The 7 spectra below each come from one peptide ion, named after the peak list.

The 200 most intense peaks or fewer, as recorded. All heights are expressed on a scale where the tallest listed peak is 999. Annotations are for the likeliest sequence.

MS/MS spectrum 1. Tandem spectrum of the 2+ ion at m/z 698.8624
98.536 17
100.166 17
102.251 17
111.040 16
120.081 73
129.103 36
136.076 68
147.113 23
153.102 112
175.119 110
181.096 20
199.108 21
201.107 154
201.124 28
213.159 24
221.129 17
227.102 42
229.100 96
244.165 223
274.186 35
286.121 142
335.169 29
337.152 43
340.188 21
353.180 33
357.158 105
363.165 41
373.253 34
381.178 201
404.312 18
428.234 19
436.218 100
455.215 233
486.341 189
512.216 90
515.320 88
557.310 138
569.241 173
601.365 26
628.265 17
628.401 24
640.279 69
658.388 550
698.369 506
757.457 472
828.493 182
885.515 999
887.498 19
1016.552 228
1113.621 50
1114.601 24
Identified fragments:
| m/z | ion |
|---|---|
| 175.12 | y1+ +R |
| 274.19 | y2+ +V |
| 373.25 | y3+ +V |
| 486.34 | y4+ +L |
| 601.37 | y5+ +D |
| 658.39 | y6+ +G |
| 757.46 | y7+ +V |
| 828.49 | y8+ +A |
| 885.52 | y9+ +G |
| 1016.55 | y10+ +M |
| 1113.62 | y11+ +P |
| 557.31 | y11++ |
| 381.18 | b4+ |
| 512.22 | b5+ +M |
| 569.24 | b6+ +G |
| 640.28 | b7+ +A |
| 363.17 | b4-H2O+ |
| 353.18 | a4+ |
| 181.10 | int TP-H2O |
| 199.11 | int TP |
| 201.11 | int PM-CO |
| 213.16 | int LV |
| 229.10 | int PM |
| 286.12 | int PMG |
| 357.16 | int PMGA |
What it could be: {"[Gln->pyro-Glu]-QATPMGAVGDLVVR": "90%"}
Calculated monoisotopic mass: 1395.7180 Da

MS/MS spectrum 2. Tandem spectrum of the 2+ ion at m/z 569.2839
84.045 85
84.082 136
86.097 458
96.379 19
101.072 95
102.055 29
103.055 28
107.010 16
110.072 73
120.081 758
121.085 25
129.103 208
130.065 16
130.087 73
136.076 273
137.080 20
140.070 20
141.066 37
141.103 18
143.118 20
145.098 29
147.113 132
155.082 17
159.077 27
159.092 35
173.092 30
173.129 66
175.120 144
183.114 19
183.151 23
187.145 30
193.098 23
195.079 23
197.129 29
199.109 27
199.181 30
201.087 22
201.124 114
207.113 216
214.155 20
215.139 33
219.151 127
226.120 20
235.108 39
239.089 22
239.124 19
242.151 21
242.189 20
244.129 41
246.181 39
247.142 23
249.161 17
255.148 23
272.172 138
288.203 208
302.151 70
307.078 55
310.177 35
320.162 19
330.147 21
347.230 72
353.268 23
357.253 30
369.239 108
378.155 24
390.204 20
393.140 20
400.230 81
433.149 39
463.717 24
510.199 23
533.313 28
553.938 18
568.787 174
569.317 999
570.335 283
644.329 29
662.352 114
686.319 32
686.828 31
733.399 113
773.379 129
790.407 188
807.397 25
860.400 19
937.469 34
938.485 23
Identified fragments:
| m/z | ion |
|---|---|
| 147.11 | y1+ +K |
| 246.18 | y2+ +V |
| 347.23 | y3+ +T |
| 533.31 | y4+ +W |
| 662.35 | y5+ +E |
| 790.41 | y6+ +Q |
| 937.47 | y7+ +F |
| 201.09 | b2+ +[Acetyl]-AS |
| 129.10 | y1-H2O+ |
| 130.09 | y1-NH3+ |
| 644.33 | y5-H2O+ |
| 773.38 | y6-NH3+ |
| 330.15 | b3-H2O+ |
| 173.09 | a2+ |
| 320.16 | a3+ |
| 84.05 | immonium E-H2O |
| 84.08 | immonium K-NH3 |
| 101.07 | immonium Q |
| 102.06 | immonium E |
| 120.08 | immonium F |
| 159.09 | immonium W |
| 121.09 | immonium F 13C |
What it could be: {"[Acetyl]-ASFQEWTVK": "99%"}
Calculated monoisotopic mass: 1136.5502 Da

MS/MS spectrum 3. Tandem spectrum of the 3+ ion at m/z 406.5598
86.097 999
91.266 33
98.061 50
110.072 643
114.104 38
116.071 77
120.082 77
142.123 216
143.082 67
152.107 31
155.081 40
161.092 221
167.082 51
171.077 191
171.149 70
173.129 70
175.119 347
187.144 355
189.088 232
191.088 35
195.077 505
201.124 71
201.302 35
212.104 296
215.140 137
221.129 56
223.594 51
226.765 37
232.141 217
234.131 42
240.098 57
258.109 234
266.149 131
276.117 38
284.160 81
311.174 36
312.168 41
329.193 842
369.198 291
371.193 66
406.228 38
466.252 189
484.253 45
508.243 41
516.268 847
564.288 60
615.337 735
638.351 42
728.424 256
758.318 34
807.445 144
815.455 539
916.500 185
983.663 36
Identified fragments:
| m/z | ion |
|---|---|
| 175.12 | y1+ +R |
| 232.14 | y2+ +G |
| 369.20 | y3+ +H |
| 516.27 | y4+ +F |
| 615.34 | y5+ +V |
| 728.42 | y6+ +L |
| 815.46 | y7+ +S |
| 916.50 | y8+ +T |
| 215.14 | b2+ +IT |
| 284.16 | b3-H2O+ |
| 187.14 | a2+ |
| 161.09 | int TS-CO |
| 171.08 | int TS-H2O |
| 173.13 | int SL-CO |
| 189.09 | int TS |
| 201.12 | int SL |
| 258.11 | int STS-H2O |
| 276.12 | int STS |
| 86.10 | immonium L/I |
| 110.07 | immonium H |
| 120.08 | immonium F |
What it could be: {"ITSTSLVFHGR": "99%"}
Calculated monoisotopic mass: 1216.6564 Da

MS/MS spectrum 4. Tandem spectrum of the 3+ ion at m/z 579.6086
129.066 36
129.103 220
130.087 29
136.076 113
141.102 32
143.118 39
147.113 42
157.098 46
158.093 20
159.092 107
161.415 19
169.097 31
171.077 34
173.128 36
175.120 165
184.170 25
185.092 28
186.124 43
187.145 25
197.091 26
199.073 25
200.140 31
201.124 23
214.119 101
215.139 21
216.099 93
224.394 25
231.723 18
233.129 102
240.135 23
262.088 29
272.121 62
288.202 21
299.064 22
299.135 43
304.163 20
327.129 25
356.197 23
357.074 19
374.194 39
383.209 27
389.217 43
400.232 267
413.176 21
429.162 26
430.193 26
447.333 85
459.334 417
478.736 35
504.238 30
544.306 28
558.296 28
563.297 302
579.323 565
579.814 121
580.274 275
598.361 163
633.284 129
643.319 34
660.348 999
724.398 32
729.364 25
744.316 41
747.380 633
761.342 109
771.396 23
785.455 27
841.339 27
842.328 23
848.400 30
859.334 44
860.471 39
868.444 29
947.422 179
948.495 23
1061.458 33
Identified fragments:
| m/z | ion |
|---|---|
| 175.12 | y1+ +R |
| 400.23 | y4+ +GPA |
| 563.30 | y5+ +Y |
| 660.35 | y6+ +P |
| 747.38 | y7+ +S |
| 374.19 | y7++ |
| 860.47 | y8+ +I |
| 216.10 | b2+ +TN |
| 158.09 | y1-NH3+ |
| 383.21 | y4-NH3+ |
| 643.32 | y6-NH3+ |
| 729.36 | y7-H2O+ |
| 199.07 | b2-NH3+ |
| 327.13 | b4-NH3+ |
| 413.18 | b5-H2O+ |
| 129.07 | int GA |
| 141.10 | int PA-CO |
| 157.10 | int SP-CO |
| 169.10 | int PA |
| 173.13 | int SI-CO |
| 185.09 | int SP |
| 201.12 | int SI |
| 136.08 | immonium Y |
What it could be: {"TNGASTEESISPYGPAR": "90%"}
Calculated monoisotopic mass: 1735.8013 Da

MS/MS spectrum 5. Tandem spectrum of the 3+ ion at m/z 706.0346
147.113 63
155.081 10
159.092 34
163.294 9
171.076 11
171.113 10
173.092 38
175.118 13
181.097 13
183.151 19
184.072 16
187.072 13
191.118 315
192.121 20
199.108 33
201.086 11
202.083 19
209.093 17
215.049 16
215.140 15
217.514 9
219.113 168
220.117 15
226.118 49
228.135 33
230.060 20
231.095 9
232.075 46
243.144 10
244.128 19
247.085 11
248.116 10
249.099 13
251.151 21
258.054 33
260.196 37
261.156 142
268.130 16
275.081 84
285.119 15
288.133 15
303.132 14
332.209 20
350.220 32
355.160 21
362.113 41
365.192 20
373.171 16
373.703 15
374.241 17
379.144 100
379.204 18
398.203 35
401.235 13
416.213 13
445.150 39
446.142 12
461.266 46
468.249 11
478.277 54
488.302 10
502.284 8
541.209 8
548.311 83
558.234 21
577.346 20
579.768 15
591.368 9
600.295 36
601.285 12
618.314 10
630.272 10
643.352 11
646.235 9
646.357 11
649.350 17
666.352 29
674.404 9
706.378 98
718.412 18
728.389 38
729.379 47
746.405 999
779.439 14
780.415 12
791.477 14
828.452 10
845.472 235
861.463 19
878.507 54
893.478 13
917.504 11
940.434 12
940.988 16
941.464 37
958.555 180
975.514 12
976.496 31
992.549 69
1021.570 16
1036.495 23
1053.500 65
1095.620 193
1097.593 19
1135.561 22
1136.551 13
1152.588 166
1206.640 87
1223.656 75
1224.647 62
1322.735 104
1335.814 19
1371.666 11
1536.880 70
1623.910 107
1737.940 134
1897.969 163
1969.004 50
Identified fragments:
| m/z | ion |
|---|---|
| 147.11 | y1+ +K |
| 261.16 | y2+ +N |
| 374.24 | y3+ +L |
| 461.27 | y4+ +S |
| 548.31 | y5+ +S |
| 649.35 | y6+ +T |
| 746.41 | y7+ +P |
| 373.70 | y7++ |
| 845.47 | y8+ +V |
| 958.56 | y9+ +L |
| 1095.62 | y10+ +H |
| 1223.66 | y11+ +Q |
| 1322.74 | y12+ +V |
| 718.41 | y13++ +I |
| 1536.88 | y14+ +T |
| 1623.91 | y15+ +S |
| 1737.94 | y16+ +N |
| 1897.97 | y17+ +C[Carbamidomethyl] |
| 1969.00 | y18+ +A |
| 219.11 | b2+ +FA |
| 379.14 | b3+ +C[Carbamidomethyl] |
| 579.77 | b10++ |
| 243.14 | y2-H2O+ |
| 244.13 | y2-NH3+ |
| 728.39 | y7-H2O+ |
| 729.38 | y7-NH3+ |
| 365.19 | y7-NH3++ |
| 828.45 | y8-NH3+ |
| 1206.64 | y11-NH3+ |
| 940.99 | y17-NH3++ |
| 976.50 | b18-H2O++ |
| 191.12 | a2+ |
| 171.11 | int PT-CO |
| 181.10 | int PT-H2O |
| 184.07 | int NS-H2O |
| 199.11 | int PT |
| 202.08 | int NS |
| 215.14 | int TI |
| 228.14 | int VQ |
| 232.08 | int AC[Carbamidomethyl] |
| 247.09 | int C[Carbamidomethyl]N-CO |
| 251.15 | int HL |
| 275.08 | int C[Carbamidomethyl]N |
| 285.12 | int NST-H2O |
| 303.13 | int NST |
| 350.22 | int HLV |
| 362.11 | int C[Carbamidomethyl]NS |
| 373.17 | int PTSS |
| 416.21 | int NSTI |
| 478.28 | int IVQH |
| 600.30 | int PTSSLN |
| 192.12 | a2+ 13C |
| 220.12 | b2+ 13C |
What it could be: {"FAC[Carbamidomethyl]NSTIVQHLVPTSSLNK": "99%"}
Calculated monoisotopic mass: 2115.0783 Da

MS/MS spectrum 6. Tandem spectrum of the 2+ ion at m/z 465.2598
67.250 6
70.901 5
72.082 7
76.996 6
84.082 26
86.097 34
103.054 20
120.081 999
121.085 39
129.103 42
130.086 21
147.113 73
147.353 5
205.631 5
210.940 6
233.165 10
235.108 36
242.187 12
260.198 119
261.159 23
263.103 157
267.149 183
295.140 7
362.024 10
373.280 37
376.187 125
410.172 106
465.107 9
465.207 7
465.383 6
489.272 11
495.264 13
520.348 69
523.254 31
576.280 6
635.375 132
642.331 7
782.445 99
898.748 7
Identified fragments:
| m/z | ion |
|---|---|
| 147.11 | y1+ +K |
| 260.20 | y2+ +L |
| 373.28 | y3+ +L |
| 520.35 | y4+ +F |
| 635.38 | y5+ +D |
| 782.45 | y6+ +F |
| 295.14 | b2+ +FF |
| 410.17 | b3+ +D |
| 129.10 | y1-H2O+ |
| 130.09 | y1-NH3+ |
| 242.19 | y2-H2O+ |
| 267.15 | a2+ |
| 233.17 | int FL-CO |
| 235.11 | int FD-CO |
| 261.16 | int FL |
| 263.10 | int FD |
| 376.19 | int DFL |
| 489.27 | int DFLL |
| 523.25 | int FDFL |
| 84.08 | immonium K-NH3 |
| 86.10 | immonium L/I |
| 120.08 | immonium F |
| 121.09 | immonium F 13C |
What it could be: {"FFDFLLK": "99%"}
Calculated monoisotopic mass: 928.5058 Da

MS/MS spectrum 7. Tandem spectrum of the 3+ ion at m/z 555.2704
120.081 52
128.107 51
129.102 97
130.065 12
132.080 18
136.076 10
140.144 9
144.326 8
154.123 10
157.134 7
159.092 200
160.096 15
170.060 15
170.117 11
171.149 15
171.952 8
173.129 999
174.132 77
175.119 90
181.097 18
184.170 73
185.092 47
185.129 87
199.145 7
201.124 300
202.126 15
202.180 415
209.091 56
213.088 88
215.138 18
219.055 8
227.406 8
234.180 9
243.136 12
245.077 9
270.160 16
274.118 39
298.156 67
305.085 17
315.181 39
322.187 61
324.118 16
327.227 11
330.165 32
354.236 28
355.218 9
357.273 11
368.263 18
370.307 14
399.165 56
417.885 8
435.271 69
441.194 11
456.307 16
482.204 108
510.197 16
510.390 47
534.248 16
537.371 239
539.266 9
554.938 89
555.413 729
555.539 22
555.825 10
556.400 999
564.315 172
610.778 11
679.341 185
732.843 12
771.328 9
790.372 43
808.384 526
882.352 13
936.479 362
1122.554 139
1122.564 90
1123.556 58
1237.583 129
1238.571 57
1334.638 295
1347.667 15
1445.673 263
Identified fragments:
| m/z | ion |
|---|---|
| 175.12 | y1+ +R |
| 322.19 | y2+ +F |
| 435.27 | y3+ +L |
| 564.32 | y4+ +E |
| 679.34 | y5+ +D |
| 808.38 | y6+ +E |
| 936.48 | y7+ +K |
| 1122.55 | y8+ +W |
| 1237.58 | y9+ +D |
| 1334.64 | y10+ +P |
| 201.12 | b2+ +SL |
| 330.17 | b3+ +E |
| 790.37 | y6-H2O+ |
| 610.78 | y9-NH3++ |
| 1445.67 | y11-H2O+ |
| 173.13 | a2+ |
| 185.09 | int PD-CO |
| 213.09 | int PD |
| 215.14 | int LE-CO |
| 243.14 | int LE |
| 245.08 | int ED |
| 315.18 | int WK |
| 399.17 | int PDW |
| 771.33 | int PDWKED |
| 120.08 | immonium F |
| 159.09 | immonium W |
| 160.10 | immonium W 13C |
| 174.13 | a2+ 13C |
| 202.13 | b2+ 13C |
| 1123.56 | y8+ 13C |
What it could be: {"SLEPDWKEDELFR": "99%"}
Calculated monoisotopic mass: 1662.7890 Da

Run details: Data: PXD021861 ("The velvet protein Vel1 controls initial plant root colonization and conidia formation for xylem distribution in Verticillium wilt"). Sample from Verticillium dahliae JR2. Enzyme: trypsin. Note that the instrument was Q Exactive HF. Fragments with a clear isotope pattern were recalculated as singly charged ions.